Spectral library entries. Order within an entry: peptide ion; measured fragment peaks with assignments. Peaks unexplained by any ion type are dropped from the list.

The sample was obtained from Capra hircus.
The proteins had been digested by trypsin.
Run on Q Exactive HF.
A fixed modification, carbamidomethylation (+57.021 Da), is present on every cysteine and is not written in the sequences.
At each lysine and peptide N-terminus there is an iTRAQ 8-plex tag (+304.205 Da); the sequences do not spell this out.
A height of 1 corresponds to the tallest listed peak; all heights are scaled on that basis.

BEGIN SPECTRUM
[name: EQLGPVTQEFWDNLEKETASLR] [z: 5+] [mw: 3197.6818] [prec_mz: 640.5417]
"Peak m/z","I(rel)","Annotation"
"101.071","0.36","Imm-Q"
"102.055","0.26","Imm-E"
"127.087","0.15","int GP-CO"
"155.082","0.28","int GP"
"159.091","0.60","Imm-W"
"169.133","0.41","int PV-CO"
"175.119","0.30","y1"
"197.129","0.21","int PV"
"230.114","0.22","int TQ"
"254.150","0.08","int GPV"
"305.210","0.27","tag ion"
"359.156","0.14","int TQE"
"375.235","0.10","y3"
"434.252","0.71","b1"
"446.269","0.09","y4"
"547.320","0.22","y5"
"554.832","0.19","y7^2"
"562.310","1.00","b2"
"610.354","0.09","y8-H2O^2"
"619.355","0.19","y8^2"
"675.399","0.21","b3"
"732.416","0.54","b4"
"790.431","0.18","y11^2"
"883.458","0.08","y12^2"
"928.529","0.14","b6"
END SPECTRUM
Est. probability: 99%